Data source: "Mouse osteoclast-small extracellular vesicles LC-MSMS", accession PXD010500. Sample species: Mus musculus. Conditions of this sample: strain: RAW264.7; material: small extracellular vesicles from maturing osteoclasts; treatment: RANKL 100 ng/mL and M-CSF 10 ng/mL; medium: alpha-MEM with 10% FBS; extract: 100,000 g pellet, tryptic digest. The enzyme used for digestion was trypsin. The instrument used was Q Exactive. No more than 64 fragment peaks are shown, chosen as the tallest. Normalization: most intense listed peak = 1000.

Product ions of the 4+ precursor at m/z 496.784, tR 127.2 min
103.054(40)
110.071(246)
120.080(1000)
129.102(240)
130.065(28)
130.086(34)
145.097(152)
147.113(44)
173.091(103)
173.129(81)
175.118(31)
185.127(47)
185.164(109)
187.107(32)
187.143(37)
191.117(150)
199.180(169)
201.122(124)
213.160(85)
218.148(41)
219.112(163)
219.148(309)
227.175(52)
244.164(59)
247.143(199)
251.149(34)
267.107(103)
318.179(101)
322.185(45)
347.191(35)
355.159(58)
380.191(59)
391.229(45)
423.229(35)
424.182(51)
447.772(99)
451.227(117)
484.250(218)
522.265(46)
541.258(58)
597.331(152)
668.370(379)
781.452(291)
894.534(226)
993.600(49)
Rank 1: EKDVSLTAFVLIALHEAK
Conf.: near certain
Modifications: none | Elemental formula: C91H150N22O27 | Theoretical neutral mass: 1983.1041 Da | Explained intensity: 93% | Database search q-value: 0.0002 | Measured neutral mass: 1983.107 Da
Peak annotations: y1 at 147.113, y2 at 218.148, y3 at 347.191, y4 at 484.250, y5 at 597.331, y6 at 668.370, y7 at 781.452, y7^2 at 391.229, y8 at 894.534, y8^2 at 447.772, y9 at 993.600, y1-H2O at 129.102, y1-NH3 at 130.086, y2-NH3 at 201.122, b3-H2O at 355.159, b5-H2O at 541.258, internal TA-CO at 145.097, internal TA at 173.091, internal IA at 185.127, internal VL-CO at 185.164, internal VS at 187.107, internal AF-CO at 191.117, internal LI-CO at 199.180, internal VL at 213.160, internal AF at 219.112, internal FV-CO at 219.148, internal LI at 227.175, internal FV at 247.143, internal LH at 251.149, internal HE at 267.107, internal AFV at 318.179, internal ALH at 322.185, internal LHE at 380.191, internal ALHE at 451.227, imm. H at 110.071, imm. F at 120.080